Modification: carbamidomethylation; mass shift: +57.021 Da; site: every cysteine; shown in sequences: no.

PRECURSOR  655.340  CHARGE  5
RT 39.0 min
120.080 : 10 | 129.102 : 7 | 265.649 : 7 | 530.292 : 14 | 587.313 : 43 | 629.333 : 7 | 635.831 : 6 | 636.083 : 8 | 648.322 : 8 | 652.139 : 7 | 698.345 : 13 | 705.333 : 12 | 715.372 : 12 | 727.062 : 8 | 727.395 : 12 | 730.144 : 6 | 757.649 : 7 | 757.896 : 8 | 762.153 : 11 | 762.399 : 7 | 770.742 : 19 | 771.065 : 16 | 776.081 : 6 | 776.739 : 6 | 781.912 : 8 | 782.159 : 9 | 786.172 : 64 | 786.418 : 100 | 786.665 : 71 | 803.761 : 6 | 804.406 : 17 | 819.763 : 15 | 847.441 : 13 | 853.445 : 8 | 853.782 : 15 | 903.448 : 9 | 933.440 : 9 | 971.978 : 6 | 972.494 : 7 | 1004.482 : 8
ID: MPESIKFIKQKHGAIRWSGDFTQGPQSAK
Probability correct: 90%
Formula: C147H230N42O41S | Calculated mass: 3271.6924 Da | Matched intensity: 30% | Bonds covered: 7 of 28 | Protein match: Interleukin-1 receptor type 1 (IL1R1, P14778) | Protein positions: 499-527 | Taxon: Homo sapiens | Measured neutral mass: 3271.664 Da | Stretches of unproven order: M1-K11, G13-D20, P25-K29
Annotated peaks: {"120.080": "imm. F", "129.102": "y(1)-H2O", "265.649": "y(5)++", "530.292": "y(5)", "587.313": "y(6)", "648.322": "y(18)+++", "698.345": "y(7)-NH3", "715.372": "y(7)", "770.742": "b(20)+++", "819.763": "b(21)+++", "853.445": "b(22)+++", "853.782": "b(22)+++ 13C", "903.448": "y(17)++", "971.978": "y(18)++"}

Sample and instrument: Sample species: Homo sapiens. Proteolysis: trypsin. The technique used to fragment the peptides was HCD.